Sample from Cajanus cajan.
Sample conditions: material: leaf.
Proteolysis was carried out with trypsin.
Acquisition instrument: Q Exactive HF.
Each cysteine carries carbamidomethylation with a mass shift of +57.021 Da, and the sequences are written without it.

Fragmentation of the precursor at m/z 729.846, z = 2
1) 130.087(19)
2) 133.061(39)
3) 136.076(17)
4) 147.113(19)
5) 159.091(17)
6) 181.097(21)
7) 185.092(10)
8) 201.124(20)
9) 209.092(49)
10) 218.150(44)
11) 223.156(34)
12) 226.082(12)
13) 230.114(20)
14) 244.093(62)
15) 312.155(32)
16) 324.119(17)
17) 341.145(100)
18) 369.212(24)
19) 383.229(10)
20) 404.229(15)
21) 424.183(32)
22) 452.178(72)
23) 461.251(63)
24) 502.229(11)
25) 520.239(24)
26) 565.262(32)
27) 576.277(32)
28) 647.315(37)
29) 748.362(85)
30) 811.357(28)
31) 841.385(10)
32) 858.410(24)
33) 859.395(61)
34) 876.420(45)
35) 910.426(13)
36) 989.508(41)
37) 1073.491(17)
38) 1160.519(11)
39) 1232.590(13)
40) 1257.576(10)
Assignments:
147.113: y1 +K
218.150: y2 +A
404.229: y3 +W
461.251: y4 +G
576.277: y5 +D
647.315: y6 +A
748.362: y7 +T
876.420: y8 +Q
989.508: y9 +L
1232.590: y11 +DQ
130.087: y1-NH3
201.124: y2-NH3
858.410: y8-H2O
859.395: y8-NH3
209.092: b2-H2O
324.119: b3-H2O
452.178: b4-H2O
565.262: b5-H2O
230.114: internal QT
244.093: internal DQ
341.145: internal PDQ
159.091: imm(W)
Candidate peptides:
1) EPDQLQTADGWAK	99%
Mods: none
Molecular formula: C63H95N17O23
Theoretical neutral mass: 1457.6787 Da
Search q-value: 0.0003
From protein: Photosystem I reaction center subunit XI, chloroplastic (KK1_018747, A0A151TAU0)